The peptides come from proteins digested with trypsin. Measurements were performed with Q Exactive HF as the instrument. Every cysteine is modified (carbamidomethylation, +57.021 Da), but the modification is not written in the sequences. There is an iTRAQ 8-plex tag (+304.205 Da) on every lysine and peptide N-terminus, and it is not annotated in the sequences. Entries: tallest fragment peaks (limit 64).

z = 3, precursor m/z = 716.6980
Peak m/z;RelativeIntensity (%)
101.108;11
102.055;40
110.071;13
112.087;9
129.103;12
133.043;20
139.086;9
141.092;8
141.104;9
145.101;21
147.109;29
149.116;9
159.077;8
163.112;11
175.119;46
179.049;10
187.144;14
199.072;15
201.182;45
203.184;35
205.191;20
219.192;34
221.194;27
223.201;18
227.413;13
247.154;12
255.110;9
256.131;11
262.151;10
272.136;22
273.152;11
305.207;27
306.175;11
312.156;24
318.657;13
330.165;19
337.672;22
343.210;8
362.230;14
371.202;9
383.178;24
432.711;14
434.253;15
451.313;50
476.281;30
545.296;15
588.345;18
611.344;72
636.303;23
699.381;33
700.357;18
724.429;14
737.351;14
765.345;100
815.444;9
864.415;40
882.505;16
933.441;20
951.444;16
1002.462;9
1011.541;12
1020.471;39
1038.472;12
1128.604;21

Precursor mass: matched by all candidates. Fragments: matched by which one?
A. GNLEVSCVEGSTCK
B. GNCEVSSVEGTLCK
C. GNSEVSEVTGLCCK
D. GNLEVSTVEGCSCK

Answer: B
Matched b and y ions stand at 5 for A, 13 for B, 5 for C and 5 for D.

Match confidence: secure
Fragment assignments:
y1	451.313
y2	611.344
y2++	306.175
y3	724.429
y5	882.505
y6	1011.541
b1	362.230
b2	476.281
b3	636.303
b4	765.345
b5	864.415
b6	951.444
b7	1038.472
b6-H2O	933.441
b7-H2O	1020.471
a4	737.351
E immonium	102.055
C(cam) immonium	133.043